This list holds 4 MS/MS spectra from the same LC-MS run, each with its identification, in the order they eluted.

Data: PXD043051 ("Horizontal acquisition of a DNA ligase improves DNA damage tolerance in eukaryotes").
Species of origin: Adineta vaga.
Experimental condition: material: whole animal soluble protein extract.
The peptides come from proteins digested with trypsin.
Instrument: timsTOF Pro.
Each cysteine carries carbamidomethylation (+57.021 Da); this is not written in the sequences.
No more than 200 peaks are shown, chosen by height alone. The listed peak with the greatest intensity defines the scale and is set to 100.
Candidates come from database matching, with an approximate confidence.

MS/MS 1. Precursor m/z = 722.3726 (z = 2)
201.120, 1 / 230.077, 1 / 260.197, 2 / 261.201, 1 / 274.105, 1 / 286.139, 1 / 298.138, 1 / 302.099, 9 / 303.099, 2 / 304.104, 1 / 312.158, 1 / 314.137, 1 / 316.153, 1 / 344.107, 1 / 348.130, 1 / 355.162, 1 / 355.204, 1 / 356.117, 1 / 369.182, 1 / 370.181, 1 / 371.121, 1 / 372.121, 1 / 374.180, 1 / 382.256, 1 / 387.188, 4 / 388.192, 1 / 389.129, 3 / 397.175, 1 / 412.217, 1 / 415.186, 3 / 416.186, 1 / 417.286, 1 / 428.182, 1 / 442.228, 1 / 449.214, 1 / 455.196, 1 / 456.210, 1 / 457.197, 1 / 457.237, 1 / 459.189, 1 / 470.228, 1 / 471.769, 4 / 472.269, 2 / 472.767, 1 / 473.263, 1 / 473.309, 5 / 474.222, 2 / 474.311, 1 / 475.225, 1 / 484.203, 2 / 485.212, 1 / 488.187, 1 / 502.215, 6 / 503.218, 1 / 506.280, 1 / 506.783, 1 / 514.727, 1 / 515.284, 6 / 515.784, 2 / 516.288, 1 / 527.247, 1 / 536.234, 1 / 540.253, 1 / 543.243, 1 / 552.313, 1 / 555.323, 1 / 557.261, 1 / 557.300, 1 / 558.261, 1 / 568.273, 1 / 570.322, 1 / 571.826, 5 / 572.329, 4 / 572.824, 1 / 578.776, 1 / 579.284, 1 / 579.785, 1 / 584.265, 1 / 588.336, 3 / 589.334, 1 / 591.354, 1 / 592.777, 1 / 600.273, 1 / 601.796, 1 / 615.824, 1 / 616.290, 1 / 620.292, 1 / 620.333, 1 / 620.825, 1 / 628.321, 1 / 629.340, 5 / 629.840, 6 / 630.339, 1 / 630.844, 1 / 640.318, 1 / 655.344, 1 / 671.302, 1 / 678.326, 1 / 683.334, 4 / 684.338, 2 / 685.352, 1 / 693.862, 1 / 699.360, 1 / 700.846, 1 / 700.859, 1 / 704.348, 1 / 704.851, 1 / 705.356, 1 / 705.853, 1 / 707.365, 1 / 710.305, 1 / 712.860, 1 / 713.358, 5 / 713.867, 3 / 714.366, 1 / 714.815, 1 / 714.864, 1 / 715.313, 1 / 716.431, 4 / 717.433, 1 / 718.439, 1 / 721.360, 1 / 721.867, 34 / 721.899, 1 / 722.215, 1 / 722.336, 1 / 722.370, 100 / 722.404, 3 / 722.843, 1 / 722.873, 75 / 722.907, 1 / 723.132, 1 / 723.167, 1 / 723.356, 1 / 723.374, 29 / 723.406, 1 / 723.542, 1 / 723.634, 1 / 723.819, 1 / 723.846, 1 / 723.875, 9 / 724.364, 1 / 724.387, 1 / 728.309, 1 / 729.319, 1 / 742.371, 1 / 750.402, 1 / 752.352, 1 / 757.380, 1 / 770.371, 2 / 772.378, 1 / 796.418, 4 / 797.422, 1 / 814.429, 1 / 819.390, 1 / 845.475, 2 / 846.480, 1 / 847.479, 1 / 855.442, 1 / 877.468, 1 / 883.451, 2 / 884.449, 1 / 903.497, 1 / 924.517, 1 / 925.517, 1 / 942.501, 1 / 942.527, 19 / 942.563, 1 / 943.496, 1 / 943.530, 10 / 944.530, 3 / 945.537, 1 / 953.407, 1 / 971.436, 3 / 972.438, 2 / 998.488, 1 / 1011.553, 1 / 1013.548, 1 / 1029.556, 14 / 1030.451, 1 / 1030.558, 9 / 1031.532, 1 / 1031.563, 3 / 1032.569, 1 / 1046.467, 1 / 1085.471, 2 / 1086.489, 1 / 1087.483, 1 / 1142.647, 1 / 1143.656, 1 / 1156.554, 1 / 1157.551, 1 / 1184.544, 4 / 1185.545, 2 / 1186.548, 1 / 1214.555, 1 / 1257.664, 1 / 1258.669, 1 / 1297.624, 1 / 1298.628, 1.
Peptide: GEDISPEKDGGVLK (0.99)
Matched intensity: 71%
What each peak is: 230.077 is DGG internal, 260.197 is y2, 261.201 is y2 isotope, 274.105 is a3, 302.099 is b3, 314.137 is SPE internal, 316.153 is DIS internal, 387.188 is a4, 388.192 is a4 isotope, 397.175 is b4-H2O, 415.186 is b4, 416.186 is b4 isotope, 442.228 is SPEK internal, 470.228 is PEKD internal, 471.769 is y9²⁺, 472.269 is y9²⁺ isotope, 472.767 is y9²⁺ 2nd isotope, 473.309 is y5, 474.222 is a5, 474.311 is y5 isotope, 475.225 is a5 isotope, 484.203 is b5-H2O, 502.215 is b5, 503.218 is b5 isotope, 506.280 is y10-H2O²⁺, 514.727 is b10²⁺, 515.284 is y10²⁺, 515.784 is y10²⁺ isotope, 516.288 is y10²⁺ 2nd isotope, 527.247 is PEKDG internal, 543.243 is b11²⁺, 570.322 is y6-H2O, 571.826 is y11²⁺, 572.329 is y11²⁺ isotope, 584.265 is b12-NH3²⁺, 588.336 is y6, 589.334 is y6 isotope, 592.777 is b12²⁺, 620.333 is y12-H2O²⁺, 620.825 is y12-NH3²⁺, 629.340 is y12²⁺, 629.840 is y12²⁺ isotope, 630.339 is y12²⁺ 2nd isotope, 630.844 is y12²⁺ 3rd isotope, 640.318 is b13-H2O²⁺, 685.352 is y13-NH3²⁺, 693.862 is y13²⁺, 710.305 is b7-H2O, 713.358 is p-H2O²⁺, 716.431 is y7, 717.433 is y7 isotope, 718.439 is y7 2nd isotope, 722.370 is p²⁺, 722.873 is p²⁺ isotope, 728.309 is b7, 729.319 is b7 isotope, 845.475 is y8, 846.480 is y8 isotope, 847.479 is y8 2nd isotope, 924.517 is y9-H2O, 925.517 is y9-H2O isotope, 942.527 is y9, 943.530 is y9 isotope, 944.530 is y9 2nd isotope, 945.537 is y9 3rd isotope, 971.436 is b9, 972.438 is b9 isotope, 1011.553 is y10-H2O, 1029.556 is y10, 1030.558 is y10 isotope, 1031.563 is y10 2nd isotope, 1032.569 is y10 3rd isotope, 1085.471 is b11, 1142.647 is y11, 1143.656 is y11 isotope, 1156.554 is a12, 1157.551 is a12 isotope, 1184.544 is b12, 1185.545 is b12 isotope, 1186.548 is b12 2nd isotope, 1257.664 is y12, 1258.669 is y12 isotope, 1297.624 is b13, 1298.628 is b13 isotope

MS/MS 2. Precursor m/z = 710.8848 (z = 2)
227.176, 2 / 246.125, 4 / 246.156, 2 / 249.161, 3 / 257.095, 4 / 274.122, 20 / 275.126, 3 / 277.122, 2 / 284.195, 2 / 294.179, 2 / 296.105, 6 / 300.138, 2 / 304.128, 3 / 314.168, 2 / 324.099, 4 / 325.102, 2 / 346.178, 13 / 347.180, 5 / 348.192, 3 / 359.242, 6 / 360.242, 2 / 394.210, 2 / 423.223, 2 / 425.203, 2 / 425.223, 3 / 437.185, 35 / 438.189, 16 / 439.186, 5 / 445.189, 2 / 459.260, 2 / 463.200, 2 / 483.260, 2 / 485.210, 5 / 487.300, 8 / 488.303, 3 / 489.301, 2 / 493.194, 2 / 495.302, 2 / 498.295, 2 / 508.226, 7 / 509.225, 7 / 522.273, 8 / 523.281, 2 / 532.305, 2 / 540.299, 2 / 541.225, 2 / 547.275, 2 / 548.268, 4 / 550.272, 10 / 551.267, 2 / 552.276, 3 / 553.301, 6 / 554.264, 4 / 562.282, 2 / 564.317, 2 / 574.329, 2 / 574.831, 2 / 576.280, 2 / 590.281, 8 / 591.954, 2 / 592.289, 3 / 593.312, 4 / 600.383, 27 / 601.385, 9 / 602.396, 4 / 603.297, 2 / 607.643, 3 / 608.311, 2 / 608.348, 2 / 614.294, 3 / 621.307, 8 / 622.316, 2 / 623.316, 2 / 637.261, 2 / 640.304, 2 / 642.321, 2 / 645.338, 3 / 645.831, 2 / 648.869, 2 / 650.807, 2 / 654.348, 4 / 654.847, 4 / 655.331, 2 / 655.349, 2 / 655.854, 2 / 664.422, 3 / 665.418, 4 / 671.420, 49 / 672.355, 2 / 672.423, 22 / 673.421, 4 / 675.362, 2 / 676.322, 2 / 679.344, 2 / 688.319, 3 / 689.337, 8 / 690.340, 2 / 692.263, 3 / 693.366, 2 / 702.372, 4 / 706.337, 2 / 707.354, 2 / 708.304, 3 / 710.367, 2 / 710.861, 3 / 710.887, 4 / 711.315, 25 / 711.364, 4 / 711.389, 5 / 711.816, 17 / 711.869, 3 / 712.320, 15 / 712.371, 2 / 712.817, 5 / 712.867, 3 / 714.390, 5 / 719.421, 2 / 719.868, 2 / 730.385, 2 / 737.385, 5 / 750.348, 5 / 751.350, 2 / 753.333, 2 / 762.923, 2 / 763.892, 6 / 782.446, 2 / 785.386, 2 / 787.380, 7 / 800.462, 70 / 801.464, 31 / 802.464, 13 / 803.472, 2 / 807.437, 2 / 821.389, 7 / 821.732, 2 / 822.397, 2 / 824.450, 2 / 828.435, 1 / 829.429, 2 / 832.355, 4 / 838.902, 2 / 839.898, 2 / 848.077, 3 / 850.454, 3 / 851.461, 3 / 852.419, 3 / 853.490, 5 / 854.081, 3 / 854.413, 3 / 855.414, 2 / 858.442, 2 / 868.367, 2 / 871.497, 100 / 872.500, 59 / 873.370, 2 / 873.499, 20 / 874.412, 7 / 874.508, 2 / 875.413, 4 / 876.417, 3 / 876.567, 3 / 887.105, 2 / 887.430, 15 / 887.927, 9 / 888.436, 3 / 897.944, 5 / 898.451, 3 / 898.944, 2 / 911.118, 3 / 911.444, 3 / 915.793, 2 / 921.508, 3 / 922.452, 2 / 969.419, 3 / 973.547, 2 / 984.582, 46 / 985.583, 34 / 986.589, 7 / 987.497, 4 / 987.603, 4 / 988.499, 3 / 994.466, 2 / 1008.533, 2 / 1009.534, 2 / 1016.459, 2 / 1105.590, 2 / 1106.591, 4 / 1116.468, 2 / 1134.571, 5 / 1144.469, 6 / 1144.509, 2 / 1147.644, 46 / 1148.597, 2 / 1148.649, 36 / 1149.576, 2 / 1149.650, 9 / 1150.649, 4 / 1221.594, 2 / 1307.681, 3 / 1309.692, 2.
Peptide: LCYLAEALQIAR (0.99)
Matched intensity: 64%
What each peak is: 246.125 is a2, 246.156 is y2, 274.122 is b2, 275.126 is b2 isotope, 296.105 is CY-CO internal, 324.099 is CY internal, 348.192 is YLA internal, 359.242 is y3, 360.242 is y3 isotope, 437.185 is b3, 438.189 is b3 isotope, 487.300 is y4, 488.303 is y4 isotope, 489.301 is y4 2nd isotope, 508.226 is CYLA internal, 522.273 is a4, 550.272 is b4, 574.329 is y10²⁺, 574.831 is y10²⁺ isotope, 593.312 is a5, 600.383 is y5, 601.385 is y5 isotope, 603.297 is b5-H2O, 621.307 is b5, 622.316 is b5 isotope, 623.316 is b5 2nd isotope, 645.338 is y11-H2O²⁺, 645.831 is y11-NH3²⁺, 654.348 is y11²⁺, 654.847 is y11²⁺ isotope, 655.349 is y11²⁺ 2nd isotope, 655.854 is y11²⁺ 3rd isotope, 671.420 is y6, 672.423 is y6 isotope, 673.421 is y6 2nd isotope, 702.372 is p-NH3²⁺, 710.887 is p²⁺, 711.389 is p²⁺ isotope, 750.348 is b6, 751.350 is b6 isotope, 782.446 is y7-H2O, 800.462 is y7, 801.464 is y7 isotope, 802.464 is y7 2nd isotope, 803.472 is y7 3rd isotope, 821.389 is b7, 822.397 is b7 isotope, 853.490 is y8-H2O, 871.497 is y8, 872.500 is y8 isotope, 873.499 is y8 2nd isotope, 874.508 is y8 3rd isotope, 984.582 is y9, 985.583 is y9 isotope, 986.589 is y9 2nd isotope, 1147.644 is y10, 1148.649 is y10 isotope, 1149.650 is y10 2nd isotope, 1150.649 is y10 3rd isotope, 1307.681 is y11

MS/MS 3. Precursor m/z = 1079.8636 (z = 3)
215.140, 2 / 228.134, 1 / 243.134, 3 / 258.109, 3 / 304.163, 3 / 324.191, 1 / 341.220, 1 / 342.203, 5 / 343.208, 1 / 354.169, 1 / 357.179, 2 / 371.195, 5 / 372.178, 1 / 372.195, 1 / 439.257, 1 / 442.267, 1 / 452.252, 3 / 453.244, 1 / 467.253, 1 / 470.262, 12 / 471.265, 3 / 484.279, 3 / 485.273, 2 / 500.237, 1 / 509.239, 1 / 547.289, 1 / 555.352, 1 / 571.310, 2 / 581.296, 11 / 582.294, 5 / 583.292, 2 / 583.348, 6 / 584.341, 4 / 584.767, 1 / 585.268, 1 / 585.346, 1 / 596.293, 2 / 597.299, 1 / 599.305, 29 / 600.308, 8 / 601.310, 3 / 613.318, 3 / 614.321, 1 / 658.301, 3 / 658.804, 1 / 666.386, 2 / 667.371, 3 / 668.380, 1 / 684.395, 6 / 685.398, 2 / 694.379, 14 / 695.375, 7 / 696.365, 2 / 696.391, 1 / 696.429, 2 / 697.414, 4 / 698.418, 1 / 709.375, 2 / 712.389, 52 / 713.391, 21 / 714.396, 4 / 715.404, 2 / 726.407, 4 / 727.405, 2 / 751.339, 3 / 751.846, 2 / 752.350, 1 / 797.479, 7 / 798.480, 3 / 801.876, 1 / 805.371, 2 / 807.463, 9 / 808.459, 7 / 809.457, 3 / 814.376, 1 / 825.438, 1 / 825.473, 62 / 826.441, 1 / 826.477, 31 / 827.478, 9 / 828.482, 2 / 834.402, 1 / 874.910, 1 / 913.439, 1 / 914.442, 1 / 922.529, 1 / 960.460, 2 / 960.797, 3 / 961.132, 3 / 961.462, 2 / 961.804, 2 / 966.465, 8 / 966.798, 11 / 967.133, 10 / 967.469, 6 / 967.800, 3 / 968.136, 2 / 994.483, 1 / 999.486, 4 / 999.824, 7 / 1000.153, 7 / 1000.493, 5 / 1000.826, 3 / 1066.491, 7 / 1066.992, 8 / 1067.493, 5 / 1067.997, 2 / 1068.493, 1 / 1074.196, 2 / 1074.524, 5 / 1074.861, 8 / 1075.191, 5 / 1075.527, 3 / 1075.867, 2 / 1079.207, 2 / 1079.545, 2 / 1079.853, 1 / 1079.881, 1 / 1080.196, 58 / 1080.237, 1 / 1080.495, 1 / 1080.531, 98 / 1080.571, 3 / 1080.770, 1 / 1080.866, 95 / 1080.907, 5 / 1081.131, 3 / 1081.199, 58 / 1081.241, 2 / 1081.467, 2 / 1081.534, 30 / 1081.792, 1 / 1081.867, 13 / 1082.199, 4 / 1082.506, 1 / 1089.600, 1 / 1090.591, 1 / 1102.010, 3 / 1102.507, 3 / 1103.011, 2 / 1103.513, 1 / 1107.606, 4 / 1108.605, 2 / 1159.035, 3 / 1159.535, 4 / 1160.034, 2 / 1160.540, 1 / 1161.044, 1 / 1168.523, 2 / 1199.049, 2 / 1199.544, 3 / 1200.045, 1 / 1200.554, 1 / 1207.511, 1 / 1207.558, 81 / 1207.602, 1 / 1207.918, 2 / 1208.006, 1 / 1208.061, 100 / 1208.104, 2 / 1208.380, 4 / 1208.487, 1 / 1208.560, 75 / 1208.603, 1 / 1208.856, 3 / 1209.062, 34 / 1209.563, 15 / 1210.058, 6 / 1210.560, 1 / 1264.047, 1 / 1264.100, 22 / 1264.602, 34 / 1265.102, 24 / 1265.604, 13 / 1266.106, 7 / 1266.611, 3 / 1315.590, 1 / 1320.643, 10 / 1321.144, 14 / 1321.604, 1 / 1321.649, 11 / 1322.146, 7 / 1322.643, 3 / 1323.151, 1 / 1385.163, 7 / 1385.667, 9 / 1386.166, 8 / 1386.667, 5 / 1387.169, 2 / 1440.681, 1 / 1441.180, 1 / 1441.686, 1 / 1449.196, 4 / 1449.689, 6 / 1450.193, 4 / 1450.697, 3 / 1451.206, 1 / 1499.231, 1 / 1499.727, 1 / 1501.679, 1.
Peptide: ELVHEILPNASESAFVWFGNYSAEKDER (0.90)
Matched intensity: 3%
What each peak is: 215.140 is a2, 243.134 is b2, 304.163 is y2, 324.191 is b3-H2O, 342.203 is b3, 343.208 is b3 isotope, 547.289 is y4, 584.767 is y10²⁺, 585.268 is y10²⁺ isotope, 658.301 is y11²⁺, 658.804 is y11²⁺ isotope, 751.339 is y12²⁺, 751.846 is y12²⁺ isotope, 752.350 is y12²⁺ 2nd isotope, 834.402 is y7, 1074.196 is p-NH3³⁺, 1074.524 is p-NH3³⁺ isotope, 1074.861 is p-NH3³⁺ 2nd isotope, 1075.191 is p-NH3³⁺ 3rd isotope, 1079.853 is p³⁺, 1168.523 is y10, 1315.590 is y11, 1501.679 is y12

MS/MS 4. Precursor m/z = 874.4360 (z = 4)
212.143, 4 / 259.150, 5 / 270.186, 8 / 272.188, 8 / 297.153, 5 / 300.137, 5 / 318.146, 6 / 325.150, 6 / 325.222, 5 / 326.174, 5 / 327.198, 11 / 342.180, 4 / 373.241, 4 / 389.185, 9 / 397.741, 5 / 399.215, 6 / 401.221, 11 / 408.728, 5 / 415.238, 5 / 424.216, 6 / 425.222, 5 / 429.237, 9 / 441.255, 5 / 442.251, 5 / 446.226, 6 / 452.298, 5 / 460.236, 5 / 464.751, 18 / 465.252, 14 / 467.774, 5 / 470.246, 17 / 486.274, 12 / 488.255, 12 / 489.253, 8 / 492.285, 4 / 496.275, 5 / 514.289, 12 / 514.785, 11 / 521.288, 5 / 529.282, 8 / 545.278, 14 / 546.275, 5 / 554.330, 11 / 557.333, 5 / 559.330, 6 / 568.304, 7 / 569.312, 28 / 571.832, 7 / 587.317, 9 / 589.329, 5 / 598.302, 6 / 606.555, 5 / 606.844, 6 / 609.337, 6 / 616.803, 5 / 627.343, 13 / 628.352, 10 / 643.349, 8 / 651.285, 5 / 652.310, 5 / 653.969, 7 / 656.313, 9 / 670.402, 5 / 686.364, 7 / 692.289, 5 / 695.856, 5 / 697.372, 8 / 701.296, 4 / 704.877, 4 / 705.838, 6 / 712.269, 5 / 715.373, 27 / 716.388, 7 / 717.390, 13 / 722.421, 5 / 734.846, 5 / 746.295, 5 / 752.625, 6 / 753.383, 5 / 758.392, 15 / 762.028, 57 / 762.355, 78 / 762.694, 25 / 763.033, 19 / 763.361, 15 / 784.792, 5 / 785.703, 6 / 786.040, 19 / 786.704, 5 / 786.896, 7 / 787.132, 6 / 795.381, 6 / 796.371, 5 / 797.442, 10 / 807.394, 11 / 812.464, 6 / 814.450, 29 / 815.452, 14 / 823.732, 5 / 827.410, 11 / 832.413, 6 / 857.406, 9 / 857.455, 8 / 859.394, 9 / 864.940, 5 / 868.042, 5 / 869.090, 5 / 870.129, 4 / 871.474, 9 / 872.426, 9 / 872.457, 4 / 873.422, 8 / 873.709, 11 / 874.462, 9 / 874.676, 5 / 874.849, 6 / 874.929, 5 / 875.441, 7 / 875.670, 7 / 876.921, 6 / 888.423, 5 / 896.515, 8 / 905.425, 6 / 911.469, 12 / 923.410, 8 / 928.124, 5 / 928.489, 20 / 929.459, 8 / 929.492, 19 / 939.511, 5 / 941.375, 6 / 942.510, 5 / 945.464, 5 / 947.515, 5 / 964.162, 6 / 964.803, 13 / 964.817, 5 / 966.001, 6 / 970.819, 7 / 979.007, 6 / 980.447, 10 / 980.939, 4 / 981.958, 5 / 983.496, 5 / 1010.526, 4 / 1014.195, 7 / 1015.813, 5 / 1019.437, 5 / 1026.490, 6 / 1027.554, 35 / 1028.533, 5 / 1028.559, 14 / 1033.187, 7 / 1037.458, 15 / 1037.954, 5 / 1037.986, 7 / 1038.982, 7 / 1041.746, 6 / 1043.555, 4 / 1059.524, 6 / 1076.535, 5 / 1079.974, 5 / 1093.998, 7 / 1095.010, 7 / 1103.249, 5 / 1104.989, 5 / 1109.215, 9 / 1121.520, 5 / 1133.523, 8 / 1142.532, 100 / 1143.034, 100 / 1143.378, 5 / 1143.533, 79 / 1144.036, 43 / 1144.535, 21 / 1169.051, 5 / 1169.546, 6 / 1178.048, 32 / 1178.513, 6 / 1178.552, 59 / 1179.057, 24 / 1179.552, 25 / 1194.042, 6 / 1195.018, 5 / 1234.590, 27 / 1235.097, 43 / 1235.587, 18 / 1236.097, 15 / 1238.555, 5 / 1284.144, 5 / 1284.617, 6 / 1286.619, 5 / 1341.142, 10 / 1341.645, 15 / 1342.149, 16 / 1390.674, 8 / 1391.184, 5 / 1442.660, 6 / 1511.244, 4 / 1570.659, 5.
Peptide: VAVMSVQVNVLAPLDIEFEHIIHDCGSTDGTK (0.90)
Matched intensity: 46%
What each peak is: 270.186 is b3, 300.137 is VMS-H2O internal, 318.146 is VMS internal, 389.185 is AVMS internal, 401.221 is b4, 470.246 is b5-H2O, 488.255 is b5, 559.330 is a6, 569.312 is b6-H2O, 587.317 is b6, 652.310 is y12²⁺, 697.372 is b7-H2O, 715.373 is b7, 762.028 is y20³⁺, 785.703 is y21³⁺, 814.450 is b8, 815.452 is b8 isotope, 911.469 is b9-NH3, 923.410 is y16²⁺, 928.489 is b9, 929.492 is b9 isotope, 1010.526 is b10-NH3, 1027.554 is b10, 1028.559 is b10 isotope, 1037.458 is y18²⁺, 1037.954 is y18²⁺ isotope, 1093.998 is y19²⁺, 1133.523 is y20-H2O²⁺, 1142.532 is y20²⁺, 1143.034 is y20²⁺ isotope, 1143.533 is y20²⁺ 2nd isotope, 1144.036 is y20²⁺ 3rd isotope, 1169.051 is y21-H2O²⁺, 1169.546 is y21-H2O²⁺ isotope, 1178.048 is y21²⁺, 1178.552 is y21²⁺ isotope, 1179.057 is y21²⁺ 2nd isotope, 1179.552 is y21²⁺ 3rd isotope, 1234.590 is y22²⁺, 1235.097 is y22²⁺ isotope, 1284.144 is y23²⁺, 1341.142 is y24²⁺, 1341.645 is y24²⁺ isotope, 1342.149 is y24²⁺ 2nd isotope, 1390.674 is y25²⁺, 1391.184 is y25²⁺ isotope